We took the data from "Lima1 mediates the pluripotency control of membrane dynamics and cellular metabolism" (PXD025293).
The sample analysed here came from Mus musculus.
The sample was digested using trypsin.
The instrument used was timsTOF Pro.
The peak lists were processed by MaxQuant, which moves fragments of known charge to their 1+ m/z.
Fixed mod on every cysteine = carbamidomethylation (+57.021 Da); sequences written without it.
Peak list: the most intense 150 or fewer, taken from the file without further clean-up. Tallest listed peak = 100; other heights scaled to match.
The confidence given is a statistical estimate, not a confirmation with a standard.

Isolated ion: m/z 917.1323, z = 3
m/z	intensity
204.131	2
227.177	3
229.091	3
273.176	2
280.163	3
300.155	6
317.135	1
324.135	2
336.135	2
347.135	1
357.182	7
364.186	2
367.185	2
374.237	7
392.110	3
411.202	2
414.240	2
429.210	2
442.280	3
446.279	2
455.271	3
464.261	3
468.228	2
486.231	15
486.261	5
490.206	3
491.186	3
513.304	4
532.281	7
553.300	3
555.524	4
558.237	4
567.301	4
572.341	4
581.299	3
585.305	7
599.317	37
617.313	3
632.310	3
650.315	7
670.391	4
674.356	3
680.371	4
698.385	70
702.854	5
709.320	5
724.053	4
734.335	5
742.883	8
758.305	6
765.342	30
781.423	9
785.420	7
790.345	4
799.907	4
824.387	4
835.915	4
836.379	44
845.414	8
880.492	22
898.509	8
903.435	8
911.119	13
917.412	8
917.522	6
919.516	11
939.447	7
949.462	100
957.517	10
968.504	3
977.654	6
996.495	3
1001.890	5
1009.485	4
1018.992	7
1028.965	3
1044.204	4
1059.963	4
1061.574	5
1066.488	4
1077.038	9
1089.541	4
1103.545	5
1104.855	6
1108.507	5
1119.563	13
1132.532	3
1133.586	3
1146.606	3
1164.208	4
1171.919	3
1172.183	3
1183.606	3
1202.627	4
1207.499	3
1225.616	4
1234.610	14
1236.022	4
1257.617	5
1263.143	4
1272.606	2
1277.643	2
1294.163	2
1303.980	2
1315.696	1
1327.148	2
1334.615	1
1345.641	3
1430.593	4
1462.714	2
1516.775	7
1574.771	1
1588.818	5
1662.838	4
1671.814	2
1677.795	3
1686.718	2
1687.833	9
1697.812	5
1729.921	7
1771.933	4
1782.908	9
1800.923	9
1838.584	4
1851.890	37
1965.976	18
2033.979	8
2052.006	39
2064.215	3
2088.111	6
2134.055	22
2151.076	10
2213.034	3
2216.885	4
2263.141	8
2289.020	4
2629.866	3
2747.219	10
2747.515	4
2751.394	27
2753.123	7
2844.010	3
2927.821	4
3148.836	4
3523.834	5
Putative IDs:
- GLEWLVSLYNNNLNGILADEM[Oxidation]GLGK (firm)
Modifications: oxidation on M21 | Formula: C122H193N31O39S | Monoisotopic mass: 2748.3793 Da | Explained intensity: 55% | From protein: SWI/SNF-related matrix-associated actin-dependent regulator of chromatin subfamily A member 4 (Smarca4, Q3TKT4) | Position in protein: 761-785 | Taxon: Mus musculus | Order not shown by the fragments: G1-E3, N11-L13, E20-M21, G22-L23, G24-K25
Marked peaks: y2 (204.131); int(IL) (227.177); int(NN) (229.091); b3 (300.155); int(SLY) (364.186); y4 (374.237); int(DEM[Oxidation]) (392.110); int(LEW-H2O) (411.202); int(LEW) (429.210); b4-H2O (468.228); b4 (486.231); b5-H2O (581.299); b5 (599.317); y12++ (617.313); y6-H2O (632.310); y6 (650.315); a6 (670.391); b6-H2O (680.371); b6 (698.385); y7 (765.342); b7 (785.420); y16-H2O++ (835.915); y8 (836.379); b8-H2O (880.492); b8 (898.509); prec-H2O+++ (911.119); y9 (949.462); b9 (1061.574); y11 (1119.563); y22++ (1225.616); b11-NH3 (1272.606); b13 (1516.775); y15 (1574.771); y16-NH3 (1671.814); b15 (1687.833); b16-H2O (1782.908); b16 (1800.923); y17 (1851.890); y19-H2O (2033.979); y19 (2052.006); y20-NH3 (2134.055); y20 (2151.076)